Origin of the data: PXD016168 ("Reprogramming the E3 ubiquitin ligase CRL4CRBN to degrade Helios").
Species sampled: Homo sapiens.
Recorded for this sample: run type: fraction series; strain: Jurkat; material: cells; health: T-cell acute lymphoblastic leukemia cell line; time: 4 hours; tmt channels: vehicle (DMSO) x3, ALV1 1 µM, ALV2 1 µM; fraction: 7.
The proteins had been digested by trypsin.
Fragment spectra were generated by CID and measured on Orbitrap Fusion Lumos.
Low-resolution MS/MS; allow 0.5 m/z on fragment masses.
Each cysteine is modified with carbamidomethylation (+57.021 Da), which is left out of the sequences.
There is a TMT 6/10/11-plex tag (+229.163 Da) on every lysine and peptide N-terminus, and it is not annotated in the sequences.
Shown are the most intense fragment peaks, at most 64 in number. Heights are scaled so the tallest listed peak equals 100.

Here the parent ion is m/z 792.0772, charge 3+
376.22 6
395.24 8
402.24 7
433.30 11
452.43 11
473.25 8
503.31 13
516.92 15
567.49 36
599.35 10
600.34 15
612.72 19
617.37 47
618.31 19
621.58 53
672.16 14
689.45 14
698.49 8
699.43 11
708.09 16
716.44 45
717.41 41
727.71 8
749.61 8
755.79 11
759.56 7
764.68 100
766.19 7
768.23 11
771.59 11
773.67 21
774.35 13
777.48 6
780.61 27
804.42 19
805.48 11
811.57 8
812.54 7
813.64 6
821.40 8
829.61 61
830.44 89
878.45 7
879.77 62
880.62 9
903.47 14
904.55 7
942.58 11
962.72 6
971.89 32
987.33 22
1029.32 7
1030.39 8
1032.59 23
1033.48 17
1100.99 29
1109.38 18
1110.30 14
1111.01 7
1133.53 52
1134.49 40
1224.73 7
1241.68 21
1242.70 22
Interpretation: CADIDVETPDSILVNTNLR
Match probability: 99%
Modifications: only the fixed ones; Theoretical neutral mass: 2373.2049 Da; Precursor mass error: +2.1 ppm; Explained intensity: 65%; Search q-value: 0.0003; Source protein: Putative Polycomb group protein ASXL2 (ASXL2, Q76L83); Residues: 266-284; Organism: Homo sapiens; Order taken from the database: C1-I4, P9-S11, N17-R19
Assigned peaks: y3 +NLR at 402.24, y4 +T at 503.31, y5 +N at 617.37, y6 +V at 716.44, y7 +L at 829.61, y8 +I at 942.58, y11 +PDS at 1241.68, y11++ at 621.58, y12++ +T at 672.16, b4 at 689.45, b5 +D at 804.42, b6 +V at 903.47, b6++ at 452.43, b7 +E at 1032.59, b7++ at 516.92, b8 +T at 1133.53, b8++ at 567.49, b12++ at 773.67, b14++ +LV at 879.77, b16++ +NT at 987.33, y5-H2O at 599.35, y5-NH3 at 600.34, y6-H2O at 698.49, y6-NH3 at 699.43, y7-H2O at 811.57, y11-NH3 at 1224.73, b11-H2O++ at 708.09, b12-H2O++ at 764.68, a2 at 433.30, y5 M+1 at 618.31, b5 M+1 at 805.48, b6 M+1 at 904.55, b7 M+1 at 1033.48, b8 M+1 at 1134.49